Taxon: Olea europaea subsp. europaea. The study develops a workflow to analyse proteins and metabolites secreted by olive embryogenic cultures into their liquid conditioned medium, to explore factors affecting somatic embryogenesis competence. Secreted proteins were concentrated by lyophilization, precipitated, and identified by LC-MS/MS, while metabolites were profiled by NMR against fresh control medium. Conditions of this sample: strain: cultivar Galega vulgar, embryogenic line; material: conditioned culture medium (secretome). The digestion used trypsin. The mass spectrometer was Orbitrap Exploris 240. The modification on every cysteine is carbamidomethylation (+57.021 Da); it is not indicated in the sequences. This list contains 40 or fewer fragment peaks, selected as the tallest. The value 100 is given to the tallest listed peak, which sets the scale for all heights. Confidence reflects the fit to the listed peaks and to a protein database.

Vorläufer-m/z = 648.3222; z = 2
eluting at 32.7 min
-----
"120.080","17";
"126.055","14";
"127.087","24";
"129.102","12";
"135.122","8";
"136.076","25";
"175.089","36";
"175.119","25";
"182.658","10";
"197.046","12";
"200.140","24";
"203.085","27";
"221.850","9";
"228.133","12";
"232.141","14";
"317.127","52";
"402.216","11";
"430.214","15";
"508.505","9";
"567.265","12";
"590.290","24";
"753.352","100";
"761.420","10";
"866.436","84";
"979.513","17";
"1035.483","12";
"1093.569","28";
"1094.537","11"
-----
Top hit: AMNLLYQTEGR
Assignment confidence: 99%
PTMs: none
Formula: C55H90N16O18S
Calculated monoisotopic mass: 1294.6340 Da
Error: -3.2 ppm
Backbone bonds with an ion: 7 of 10
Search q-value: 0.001
Taxon: Olea europaea
Assignments:
| m/z | ion |
|---|---|
| 136.076 | imm Y |
| 175.089 | a2 |
| 175.119 | y1 |
| 200.140 | int. NL-CO |
| 203.085 | b2 |
| 228.133 | int. NL |
| 232.141 | y2 |
| 317.127 | b3 |
| 402.216 | a4 |
| 430.214 | b4 |
| 590.290 | y5 |
| 753.352 | y6 |
| 866.436 | y7 |
| 979.513 | y8 |
| 1093.569 | y9 |